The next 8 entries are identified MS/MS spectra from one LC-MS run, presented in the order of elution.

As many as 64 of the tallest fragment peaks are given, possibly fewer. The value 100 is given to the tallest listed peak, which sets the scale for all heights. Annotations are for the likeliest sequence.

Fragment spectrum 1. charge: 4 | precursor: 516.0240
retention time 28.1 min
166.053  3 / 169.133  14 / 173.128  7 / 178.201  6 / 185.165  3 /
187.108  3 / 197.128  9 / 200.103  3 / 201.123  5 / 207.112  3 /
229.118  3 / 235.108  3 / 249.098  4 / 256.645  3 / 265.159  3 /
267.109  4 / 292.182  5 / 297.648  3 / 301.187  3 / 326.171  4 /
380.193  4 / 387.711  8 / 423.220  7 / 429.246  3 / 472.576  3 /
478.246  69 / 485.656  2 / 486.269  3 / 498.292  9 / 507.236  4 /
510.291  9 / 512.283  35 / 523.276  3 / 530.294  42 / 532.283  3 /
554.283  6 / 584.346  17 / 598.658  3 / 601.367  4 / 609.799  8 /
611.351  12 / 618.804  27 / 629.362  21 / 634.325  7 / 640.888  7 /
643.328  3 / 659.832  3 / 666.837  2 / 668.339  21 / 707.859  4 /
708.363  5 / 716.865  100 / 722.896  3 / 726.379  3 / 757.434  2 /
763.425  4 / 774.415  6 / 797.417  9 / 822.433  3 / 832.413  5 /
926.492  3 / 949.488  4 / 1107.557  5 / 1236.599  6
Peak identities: y4 (507.236) | y6 (763.425) | y8 (949.488) | y10 (1107.557) | y10++ (554.283) | y11 (1236.599) | y11++ (618.804) | y12++ (668.339) | y13++ (716.865) | y13+++ (478.246) | b3 (301.187) | b5 (429.246) | b6 (530.294) | b7 (629.362) | y11-H2O++ (609.799) | y12-NH3++ (659.832) | y13-H2O++ (707.859) | b6-H2O (512.283) | b6-H2O++ (256.645) | b7-H2O (611.351) | a7 (601.367) | internal VP-CO (169.133) | internal TV-CO (173.128) | internal VP (197.128) | internal AAG (200.103) | internal TV (201.123) | internal VE (229.118) | internal PVE (326.171) | y13-H2O++ isotope (708.363)
Suggested sequence: KTAAGTVPVEGTGEKKHGFF, 0.99

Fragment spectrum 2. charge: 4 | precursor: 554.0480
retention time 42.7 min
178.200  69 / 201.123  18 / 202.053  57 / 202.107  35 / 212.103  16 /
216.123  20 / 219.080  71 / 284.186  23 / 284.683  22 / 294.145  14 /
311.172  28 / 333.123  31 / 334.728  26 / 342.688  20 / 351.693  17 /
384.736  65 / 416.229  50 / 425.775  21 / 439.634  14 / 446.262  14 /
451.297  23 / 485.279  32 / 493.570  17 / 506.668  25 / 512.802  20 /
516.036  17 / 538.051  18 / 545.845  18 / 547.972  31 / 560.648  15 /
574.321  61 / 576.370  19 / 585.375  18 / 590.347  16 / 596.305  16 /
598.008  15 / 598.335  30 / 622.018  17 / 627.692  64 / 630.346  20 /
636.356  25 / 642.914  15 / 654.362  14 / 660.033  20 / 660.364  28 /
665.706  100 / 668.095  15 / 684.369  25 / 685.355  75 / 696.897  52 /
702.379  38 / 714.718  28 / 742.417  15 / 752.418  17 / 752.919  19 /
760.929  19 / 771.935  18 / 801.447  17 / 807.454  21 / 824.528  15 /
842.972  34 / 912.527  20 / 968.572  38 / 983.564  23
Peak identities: y4 (446.262) | y6 (574.321) | y7 (702.379) | y7++ (351.693) | y8 (801.447) | y16++ (771.935) | y17++ (807.454) | y18++ (842.972) | y20+++ (627.692) | y21+++ (665.706) | y22+++ (714.718) | b2 (219.080) | b3 (333.123) | y7-H2O (684.369) | y7-NH3 (685.355) | y7-H2O++ (342.688) | prec-CH4SO++++ (538.051) | internal NPV (311.172)
Suggested sequence: AM[Oxidation]NPVAAAKSKAGQAVQGAKDLA, 0.90

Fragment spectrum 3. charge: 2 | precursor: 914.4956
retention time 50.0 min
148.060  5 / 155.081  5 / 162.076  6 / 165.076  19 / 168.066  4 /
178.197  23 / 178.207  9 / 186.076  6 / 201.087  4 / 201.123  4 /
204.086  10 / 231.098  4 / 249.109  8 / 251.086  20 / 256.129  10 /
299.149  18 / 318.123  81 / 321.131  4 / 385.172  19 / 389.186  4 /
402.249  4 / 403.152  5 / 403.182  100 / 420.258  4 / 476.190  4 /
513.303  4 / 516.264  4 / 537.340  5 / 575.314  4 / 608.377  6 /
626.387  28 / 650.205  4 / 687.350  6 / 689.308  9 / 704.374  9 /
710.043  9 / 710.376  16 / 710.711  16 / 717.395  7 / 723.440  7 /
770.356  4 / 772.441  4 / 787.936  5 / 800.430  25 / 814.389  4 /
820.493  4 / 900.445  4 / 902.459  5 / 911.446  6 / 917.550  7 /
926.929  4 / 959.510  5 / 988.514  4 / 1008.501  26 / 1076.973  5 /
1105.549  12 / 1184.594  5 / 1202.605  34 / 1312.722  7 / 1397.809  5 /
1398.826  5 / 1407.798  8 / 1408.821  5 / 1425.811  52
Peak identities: y1 (148.060) | y2 (249.109) | y4 (403.182) | y5 (516.264) | y9 (814.389) | y10 (911.446) | y11 (1008.501) | y12 (1105.549) | y13 (1202.605) | b2 (201.087) | b6 (626.387) | b7 (723.440) | b8 (820.493) | b9 (917.550) | b14 (1312.722) | b15 (1425.811) | y2-H2O (231.098) | y4-H2O (385.172) | y13-H2O (1184.594) | b5-H2O (537.340) | b6-H2O (608.377) | b15-H2O (1407.798) | a15 (1397.809) | internal PG (155.081) | internal PGT (256.129)
Suggested sequence: EAIKLAPPPPPSGGLPGTE, 0.99

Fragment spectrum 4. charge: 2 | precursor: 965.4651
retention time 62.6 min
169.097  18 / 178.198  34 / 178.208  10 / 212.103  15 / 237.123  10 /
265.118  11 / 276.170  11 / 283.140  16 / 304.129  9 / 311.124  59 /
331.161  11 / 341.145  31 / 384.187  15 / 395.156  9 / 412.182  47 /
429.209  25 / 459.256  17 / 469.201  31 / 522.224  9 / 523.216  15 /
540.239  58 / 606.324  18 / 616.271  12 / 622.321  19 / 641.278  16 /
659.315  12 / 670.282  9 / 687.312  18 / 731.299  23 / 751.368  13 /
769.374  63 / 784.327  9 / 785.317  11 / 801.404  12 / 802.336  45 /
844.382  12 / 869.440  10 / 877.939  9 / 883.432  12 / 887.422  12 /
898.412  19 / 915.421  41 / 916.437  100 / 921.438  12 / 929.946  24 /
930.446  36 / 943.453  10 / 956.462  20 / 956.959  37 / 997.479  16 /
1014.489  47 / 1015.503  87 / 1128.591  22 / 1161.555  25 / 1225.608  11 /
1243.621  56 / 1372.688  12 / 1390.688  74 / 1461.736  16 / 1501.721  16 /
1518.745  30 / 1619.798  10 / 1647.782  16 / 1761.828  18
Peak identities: y2 (311.124) | y6 (641.278) | y7 (769.374) | y8 (916.437) | y9 (1015.503) | y10 (1128.591) | y11 (1243.621) | y14 (1647.782) | y15 (1761.828) | y16++ (929.946) | b2 (169.097) | b3 (283.140) | b4 (412.182) | b5 (540.239) | b6 (687.312) | b7 (802.336) | b8 (915.421) | b9 (1014.489) | b10 (1161.555) | b12 (1390.688) | b13 (1461.736) | b14 (1518.745) | b15 (1619.798) | y7-H2O (751.368) | y11-H2O (1225.608) | y16-NH3++ (921.438) | b4-NH3 (395.156) | b5-H2O (522.224) | b5-NH3 (523.216) | b6-NH3 (670.282) | b7-H2O (784.327) | b7-NH3 (785.317) | b12-H2O (1372.688) | b14-NH3 (1501.721) | b15-H2O++ (801.404) | b16-NH3++ (883.432) | a4 (384.187) | a6 (659.315) | a8 (887.422) | prec-H2O++ (956.462) | prec-NH3++ (956.959) | internal PN (212.103) | internal TY-CO (237.123) | internal TY (265.118) | internal FK (276.170) | internal TAGT (331.161) | internal PNE (341.145) | internal PNEQ (469.201) | internal PNEQF (616.271) | internal PNEQFD (731.299) | y16++ isotope (930.446)
Suggested sequence: APNEQFDIVFKTAGTYE, 0.99

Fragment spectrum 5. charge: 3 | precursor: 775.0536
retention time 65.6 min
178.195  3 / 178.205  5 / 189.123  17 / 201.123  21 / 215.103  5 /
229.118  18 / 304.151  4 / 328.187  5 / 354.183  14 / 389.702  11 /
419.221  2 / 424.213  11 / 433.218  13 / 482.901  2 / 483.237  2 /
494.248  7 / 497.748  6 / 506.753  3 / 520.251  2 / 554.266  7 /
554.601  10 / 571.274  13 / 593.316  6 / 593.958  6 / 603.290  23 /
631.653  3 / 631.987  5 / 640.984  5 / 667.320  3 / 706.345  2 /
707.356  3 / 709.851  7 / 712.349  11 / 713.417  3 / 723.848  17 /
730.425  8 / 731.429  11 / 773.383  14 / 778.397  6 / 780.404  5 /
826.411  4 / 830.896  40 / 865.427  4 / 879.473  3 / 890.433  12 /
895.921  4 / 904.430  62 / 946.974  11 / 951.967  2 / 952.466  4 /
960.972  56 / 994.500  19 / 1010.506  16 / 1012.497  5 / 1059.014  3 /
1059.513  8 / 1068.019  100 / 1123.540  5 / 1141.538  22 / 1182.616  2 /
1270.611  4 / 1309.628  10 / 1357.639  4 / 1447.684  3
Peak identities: y2 (189.123) | y3 (304.151) | y11 (1182.616) | b4 (494.248) | b5 (593.316) | b6 (707.356) | b6++ (354.183) | b7 (778.397) | b7++ (389.702) | b8 (865.427) | b8++ (433.218) | b9 (1012.497) | b9++ (506.753) | b10 (1141.538) | b10++ (571.274) | b12 (1309.628) | b13++ (723.848) | b14++ (773.383) | b15++ (830.896) | b16++ (904.430) | b17++ (960.972) | b18++ (1010.506) | b19++ (1068.019) | b8-H2O++ (424.213) | b9-H2O++ (497.748) | b16-NH3++ (895.921) | b17-H2O++ (951.967) | b17-NH3++ (952.466) | b19-H2O++ (1059.014) | b19-NH3++ (1059.513) | internal DL-CO (201.123) | internal VD (215.103) | internal DL (229.118) | internal LVD (328.187) | internal PAHVD (520.251) | internal PAHVDF (667.320)
Suggested sequence: [Acetyl]-SRAHVNASFEPAHVDFLVDLG, 0.99

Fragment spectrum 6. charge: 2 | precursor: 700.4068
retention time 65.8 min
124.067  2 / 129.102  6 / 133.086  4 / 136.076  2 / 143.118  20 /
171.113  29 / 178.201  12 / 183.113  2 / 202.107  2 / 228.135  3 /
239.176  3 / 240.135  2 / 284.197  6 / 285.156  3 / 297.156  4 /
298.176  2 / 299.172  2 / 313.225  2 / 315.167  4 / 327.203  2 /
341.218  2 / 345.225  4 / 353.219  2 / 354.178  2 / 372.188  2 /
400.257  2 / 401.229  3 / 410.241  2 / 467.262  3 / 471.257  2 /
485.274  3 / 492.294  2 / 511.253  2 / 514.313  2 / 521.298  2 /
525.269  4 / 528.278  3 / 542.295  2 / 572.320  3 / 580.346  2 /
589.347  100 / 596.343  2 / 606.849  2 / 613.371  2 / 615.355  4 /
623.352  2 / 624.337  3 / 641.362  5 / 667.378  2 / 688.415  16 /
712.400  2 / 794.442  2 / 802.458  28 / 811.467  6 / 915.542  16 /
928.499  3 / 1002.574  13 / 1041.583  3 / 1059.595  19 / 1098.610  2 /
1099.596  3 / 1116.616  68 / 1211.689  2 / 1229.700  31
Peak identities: y3 (345.225) | y4 (492.294) | y5 (589.347) | y6 (688.415) | y7 (802.458) | y8 (915.542) | y9 (1002.574) | y10 (1059.595) | y11 (1116.616) | y12 (1229.700) | y12++ (615.355) | b2 (171.113) | b3 (284.197) | b4 (341.218) | b6 (485.274) | b8 (712.400) | b9 (811.467) | b12 (1211.689) | y5-NH3 (572.320) | y10-H2O (1041.583) | y10-H2O++ (521.298) | y11-H2O (1098.610) | y11-NH3 (1099.596) | b6-H2O (467.262) | b7-H2O (580.346) | b9-NH3 (794.442) | a2 (143.118) | a4 (313.225) | internal LN (228.135) | internal SLN-H2O (297.156) | internal SLN (315.167) | internal LNV (327.203) | internal GSLN (372.188) | internal PFR (401.229) | internal PFRL (514.313)
Suggested sequence: AVLGGSLNVPFRLG, 0.99

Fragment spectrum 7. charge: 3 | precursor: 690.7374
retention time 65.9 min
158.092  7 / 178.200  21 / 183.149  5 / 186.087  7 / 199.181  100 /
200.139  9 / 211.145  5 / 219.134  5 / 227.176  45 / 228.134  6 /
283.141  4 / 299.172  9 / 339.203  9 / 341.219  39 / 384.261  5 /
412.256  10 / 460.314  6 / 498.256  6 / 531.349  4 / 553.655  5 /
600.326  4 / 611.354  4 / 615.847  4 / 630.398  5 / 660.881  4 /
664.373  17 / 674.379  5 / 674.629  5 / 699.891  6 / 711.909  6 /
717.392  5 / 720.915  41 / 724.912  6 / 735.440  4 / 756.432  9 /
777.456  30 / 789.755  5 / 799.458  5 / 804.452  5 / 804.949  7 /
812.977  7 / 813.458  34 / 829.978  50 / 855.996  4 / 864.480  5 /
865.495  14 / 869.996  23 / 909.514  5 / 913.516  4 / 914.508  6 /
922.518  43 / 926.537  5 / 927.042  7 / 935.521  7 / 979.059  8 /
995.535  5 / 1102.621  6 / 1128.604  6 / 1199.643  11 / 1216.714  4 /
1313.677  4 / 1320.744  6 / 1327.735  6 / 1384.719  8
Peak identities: y2 (219.134) | y4 (460.314) | y5 (531.349) | y7 (735.440) | y8 (864.480) | y9 (935.521) | y13 (1320.744) | y13++ (660.881) | y14++ (724.912) | y16++ (829.978) | y17++ (865.495) | y18++ (922.518) | y19++ (979.059) | b2 (227.176) | b3 (341.219) | b4 (412.256) | b17++ (869.996) | b18++ (926.537) | y18-H2O++ (913.516) | a2 (199.181) | a4 (384.261) | internal NA-CO (158.092) | internal PL-CO (183.149) | internal NA (186.087) | internal AK (200.139) | internal PL (211.145) | internal IN (228.134) | internal NAP (283.141) | internal INA (299.172) | internal PLQ (339.203) | internal PLQGSK (611.354) | b18++ isotope (927.042)
Suggested sequence: IINAPLQGSKIAEGFAKIIS, 0.99

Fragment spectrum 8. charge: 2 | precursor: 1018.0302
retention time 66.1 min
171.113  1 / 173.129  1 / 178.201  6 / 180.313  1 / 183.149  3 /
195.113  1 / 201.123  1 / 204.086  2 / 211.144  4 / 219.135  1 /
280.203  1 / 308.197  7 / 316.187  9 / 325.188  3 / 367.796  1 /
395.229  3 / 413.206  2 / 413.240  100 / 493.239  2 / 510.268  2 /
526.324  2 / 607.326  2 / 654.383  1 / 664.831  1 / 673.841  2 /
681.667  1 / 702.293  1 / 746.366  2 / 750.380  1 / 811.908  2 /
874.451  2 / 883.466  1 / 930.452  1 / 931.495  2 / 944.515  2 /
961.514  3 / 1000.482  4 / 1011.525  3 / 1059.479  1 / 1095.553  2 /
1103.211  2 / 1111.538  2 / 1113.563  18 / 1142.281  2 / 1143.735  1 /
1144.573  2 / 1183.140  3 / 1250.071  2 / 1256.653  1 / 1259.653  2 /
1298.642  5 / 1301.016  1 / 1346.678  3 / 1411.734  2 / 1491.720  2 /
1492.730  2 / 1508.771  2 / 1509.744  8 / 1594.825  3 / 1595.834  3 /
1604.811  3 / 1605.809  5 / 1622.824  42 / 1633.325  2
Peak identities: y2 (219.135) | y3 (316.187) | y4 (413.240) | y5 (526.324) | b3 (325.188) | b5 (510.268) | b6 (607.326) | b9 (1011.525) | b11 (1259.653) | b12 (1346.678) | b12++ (673.841) | b13 (1509.744) | b14 (1622.824) | b14++ (811.908) | y2-H2O (201.123) | y4-H2O (395.229) | y13-NH3 (1508.771) | b5-NH3 (493.239) | b10-NH3 (1095.553) | b12-H2O++ (664.831) | b13-H2O (1491.720) | b13-H2O++ (746.366) | b14-H2O (1604.811) | b14-NH3 (1605.809) | a14 (1594.825) | internal IG (171.113) | internal PI-CO (183.149) | internal PP (195.113) | internal PI (211.144) | internal LPP (308.197) | internal PKFETF (750.380) | b13-H2O isotope (1492.730) | a14 isotope (1595.834)
Suggested sequence: NPIGQPKFETFSYLPPLS, 0.99

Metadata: Biological source: Physcomitrium patens. Peptidomic mass spectrometry of the moss Physcomitrella patens was used to validate translation of small open reading frames predicted in long non-coding RNAs. Endogenous peptide extraction as described previously; LC-MS/MS on a Q Exactive HF. Recorded for this sample: material: gametophore; extract: endogenous peptides. These are peptides measured without any protease digest. Instrument: Q Exactive HF, HCD.